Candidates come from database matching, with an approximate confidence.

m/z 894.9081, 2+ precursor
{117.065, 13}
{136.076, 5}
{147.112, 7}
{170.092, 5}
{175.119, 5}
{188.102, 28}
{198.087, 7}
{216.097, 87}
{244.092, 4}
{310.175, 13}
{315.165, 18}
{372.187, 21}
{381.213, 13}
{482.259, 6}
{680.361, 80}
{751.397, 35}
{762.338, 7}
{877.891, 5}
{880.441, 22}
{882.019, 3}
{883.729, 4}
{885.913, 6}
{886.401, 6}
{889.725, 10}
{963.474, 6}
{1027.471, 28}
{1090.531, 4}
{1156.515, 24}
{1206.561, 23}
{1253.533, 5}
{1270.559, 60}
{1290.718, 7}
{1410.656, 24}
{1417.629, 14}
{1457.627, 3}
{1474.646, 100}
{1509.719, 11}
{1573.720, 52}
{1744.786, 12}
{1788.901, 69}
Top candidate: [Carbamidomethyl]-SAVGFNEM[Oxidation]EAPTTAYK
P(correct): 70%
Measured neutral mass: 1787.802 Da
Ion assignments: y1 +K (147.11), y2 +Y (310.18), y3 +A (381.21), y4 +T (482.26), y6 +PT (680.36), y7 +A (751.40), y8 +E (880.44), y9 +M[Oxidation] (1027.47), y10 +E (1156.52), y11 +N (1270.56), y12 +F (1417.63), y13 +G (1474.65), y14 +V (1573.72), b2 +[Carbamidomethyl]-SA (216.10), b3 +V (315.17), b4 +G (372.19), b7 +FNE (762.34), y9-CH4SO (963.47), y11-CH4SO (1206.56), y11-NH3 (1253.53), y13-CH4SO (1410.66), y13-NH3 (1457.63), y14-CH4SO (1509.72), b2-H2O (198.09), a1 (117.07), a2 (188.10), precursor-NH3^2 (886.40), internal NE (244.09), imm(Y) (136.08)

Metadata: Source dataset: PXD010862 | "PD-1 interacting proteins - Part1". In terms of species, the sample is from Mus musculus. Recorded for this sample: material: CD4+ effector T cells; extract: Strep-Tactin affinity purification of PD-1 complexes. The digesting enzyme was trypsin. Instrument used: Orbitrap Fusion Lumos. Charge deconvolution was applied to those fragments whose charge was readable.